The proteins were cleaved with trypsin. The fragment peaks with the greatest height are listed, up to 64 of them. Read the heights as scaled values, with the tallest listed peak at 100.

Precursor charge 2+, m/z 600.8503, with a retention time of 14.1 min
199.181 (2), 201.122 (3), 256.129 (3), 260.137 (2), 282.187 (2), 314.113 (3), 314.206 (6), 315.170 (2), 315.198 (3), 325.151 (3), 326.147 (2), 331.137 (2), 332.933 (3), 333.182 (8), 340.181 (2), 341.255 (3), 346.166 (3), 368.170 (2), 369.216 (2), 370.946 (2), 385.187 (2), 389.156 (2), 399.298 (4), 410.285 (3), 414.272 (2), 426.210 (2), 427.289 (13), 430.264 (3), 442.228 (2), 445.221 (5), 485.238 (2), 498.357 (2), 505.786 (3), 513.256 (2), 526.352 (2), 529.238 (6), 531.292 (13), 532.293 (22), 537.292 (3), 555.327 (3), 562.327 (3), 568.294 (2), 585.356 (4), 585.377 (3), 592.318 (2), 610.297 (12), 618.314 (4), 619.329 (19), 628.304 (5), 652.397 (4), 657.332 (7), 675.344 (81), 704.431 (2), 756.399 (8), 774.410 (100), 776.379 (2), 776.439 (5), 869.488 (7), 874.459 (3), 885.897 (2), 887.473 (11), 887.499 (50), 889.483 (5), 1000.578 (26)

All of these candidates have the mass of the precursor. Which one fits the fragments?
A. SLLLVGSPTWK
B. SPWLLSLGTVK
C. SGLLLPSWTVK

A: SLLLVGSPTWK. b and y ions matched to peaks: 10 for A, 0 for B and 0 for C.

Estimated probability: 0.99
Fragment assignments: 201.122 -> b2; 314.206 -> b3; 385.187 -> int(PTW); 399.298 -> a4; 427.289 -> b4; 526.352 -> b5; 531.292 -> y4; 618.314 -> y5; 652.397 -> b7-18; 657.332 -> y6-18; 675.344 -> y6; 756.399 -> y7-18; 774.410 -> y7; 869.488 -> y8-18; 887.499 -> y8; 1000.578 -> y9